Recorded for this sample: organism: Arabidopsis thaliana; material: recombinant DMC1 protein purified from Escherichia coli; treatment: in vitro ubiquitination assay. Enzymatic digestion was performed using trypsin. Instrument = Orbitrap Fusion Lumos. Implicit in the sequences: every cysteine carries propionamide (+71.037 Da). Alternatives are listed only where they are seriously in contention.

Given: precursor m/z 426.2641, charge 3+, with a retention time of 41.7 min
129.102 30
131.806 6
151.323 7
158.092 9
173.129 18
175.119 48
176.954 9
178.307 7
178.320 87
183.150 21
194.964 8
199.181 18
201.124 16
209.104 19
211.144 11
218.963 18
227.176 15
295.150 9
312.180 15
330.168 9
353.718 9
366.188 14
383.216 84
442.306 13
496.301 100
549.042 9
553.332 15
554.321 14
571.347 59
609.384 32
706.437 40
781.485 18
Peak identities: 175.12 = y1 +R, 312.18 = y2 +H, 383.22 = y3 +A, 496.30 = y4 +I, 609.38 = y5 +L, 706.44 = y6 +P, 353.72 = y6^2, 442.31 = b4, 571.35 = b5 +E, 781.49 = b7 +PL, 158.09 = y1-17, 295.15 = y2-17, 366.19 = y3-17, 553.33 = b5-18, 554.32 = b5-17, 173.13 = internal LS-28, 183.15 = internal PL-28, 199.18 = internal LI-28, 201.12 = internal LS, 209.10 = internal AH, 211.14 = internal PL, 227.18 = internal LI, 330.17 = internal SLE
Best match: KLSLEPLIAHR - 0.99
Mods: none
Monoisotopic mass: 1275.7663 Da
Error: +3.3 ppm
Share of listed intensity explained: 77%
Bonds covered: 7 of 10
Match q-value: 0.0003
Neutral mass: 1275.770 Da
Order not shown by the fragments: K1-L4